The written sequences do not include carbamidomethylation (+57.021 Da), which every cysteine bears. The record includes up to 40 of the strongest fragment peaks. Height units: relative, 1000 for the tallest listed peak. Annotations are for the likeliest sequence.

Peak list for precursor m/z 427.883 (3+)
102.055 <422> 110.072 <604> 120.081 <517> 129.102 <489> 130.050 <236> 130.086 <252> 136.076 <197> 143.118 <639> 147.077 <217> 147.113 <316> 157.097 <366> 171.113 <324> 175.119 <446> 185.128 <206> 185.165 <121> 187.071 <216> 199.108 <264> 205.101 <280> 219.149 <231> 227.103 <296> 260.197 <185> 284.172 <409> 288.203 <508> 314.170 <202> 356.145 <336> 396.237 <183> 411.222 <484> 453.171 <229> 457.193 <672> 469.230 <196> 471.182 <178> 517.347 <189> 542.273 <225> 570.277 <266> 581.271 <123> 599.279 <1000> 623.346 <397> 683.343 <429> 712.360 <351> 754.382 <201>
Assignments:
* 102.06 = immonium E
* 110.07 = immonium H
* 129.10 = y1-H2O
* 130.09 = y1-NH3
* 147.11 = y1
* 171.11 = a2
* 199.11 = b2
* 284.17 = y2
* 356.15 = int. PEE
* 453.17 = int. GEEH
* 457.19 = b4
* 469.23 = y8-NH3++
* 542.27 = y9++
* 570.28 = b5
* 581.27 = y5-H2O
* 599.28 = y5
* 712.36 = y6
First choice: TPEEILGEEHK
Probability: 0.99
Modified residues: none | Elemental formula: C55H88N14O21 | Explained intensity: 48% | Bond coverage: 6 of 10 | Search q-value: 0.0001 | Source protein: Hsp70-Hsp90 organising protein (PBANKA_1010500, A0A509AMQ1) | Protein positions: 232-242 | Species: Plasmodium berghei | Residues whose order the peaks leave open: T1-P2, G7-E9

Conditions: Cleaved with trypsin. Instrument of acquisition: Q Exactive Plus.